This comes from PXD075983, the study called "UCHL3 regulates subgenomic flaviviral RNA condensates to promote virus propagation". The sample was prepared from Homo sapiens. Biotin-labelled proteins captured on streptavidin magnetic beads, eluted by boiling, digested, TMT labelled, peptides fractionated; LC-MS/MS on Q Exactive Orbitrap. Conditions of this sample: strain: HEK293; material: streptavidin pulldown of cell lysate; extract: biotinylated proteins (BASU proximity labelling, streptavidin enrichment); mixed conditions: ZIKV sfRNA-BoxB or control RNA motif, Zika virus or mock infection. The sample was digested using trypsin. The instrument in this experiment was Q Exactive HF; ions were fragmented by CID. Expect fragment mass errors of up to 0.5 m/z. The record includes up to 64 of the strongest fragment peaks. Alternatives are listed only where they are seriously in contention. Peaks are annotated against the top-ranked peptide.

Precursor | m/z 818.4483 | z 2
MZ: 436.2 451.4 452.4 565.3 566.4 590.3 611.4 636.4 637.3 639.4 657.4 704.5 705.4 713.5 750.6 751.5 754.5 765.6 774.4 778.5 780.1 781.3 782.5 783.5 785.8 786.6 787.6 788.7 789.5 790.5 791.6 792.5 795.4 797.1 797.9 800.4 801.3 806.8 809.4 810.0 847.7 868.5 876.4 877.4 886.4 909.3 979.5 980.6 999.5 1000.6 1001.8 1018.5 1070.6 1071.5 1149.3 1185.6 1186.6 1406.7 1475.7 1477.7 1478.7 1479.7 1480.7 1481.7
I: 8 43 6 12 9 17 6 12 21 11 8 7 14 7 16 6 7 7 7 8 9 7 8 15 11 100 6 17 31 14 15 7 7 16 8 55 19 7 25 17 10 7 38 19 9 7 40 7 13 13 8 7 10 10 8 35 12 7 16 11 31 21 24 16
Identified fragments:
m/z 451.4: y_1
m/z 637.3: y_3
m/z 750.6: y_4
m/z 1000.6: y_6
m/z 436.2: b_1
m/z 565.3: b_2
m/z 636.4: b_3
m/z 886.4: b_5
m/z 999.5: b_6
m/z 1070.6: b_7
m/z 1185.6: b_8
m/z 705.4: b_4-H2O
m/z 868.5: b_5-H2O
m/z 809.4: precursor-H2O²⁺
m/z 452.4: y_1 isotope
m/z 751.5: y_4 isotope
m/z 1001.8: y_6 isotope
m/z 1186.6: b_8 isotope
Match: (tmtpro)-MEASYLADK(tmtpro) (near certain)
Mods: a TMTpro tag on the N-terminus and a TMTpro tag on K9; Chemical formula: C60[13C]14H120N12[15N]4O22S; Calculated monoisotopic mass: 1634.8835 Da; Precursor mass error: -0.9 ppm; Intensity explained: 27%; Bond coverage: 7 of 8; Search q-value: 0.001; Protein: GRIP and coiled-coil domain-containing protein 1 (GCC1, Q96CN9); Precursor neutral mass: 1634.882 Da; Order not shown by the fragments: S4-Y5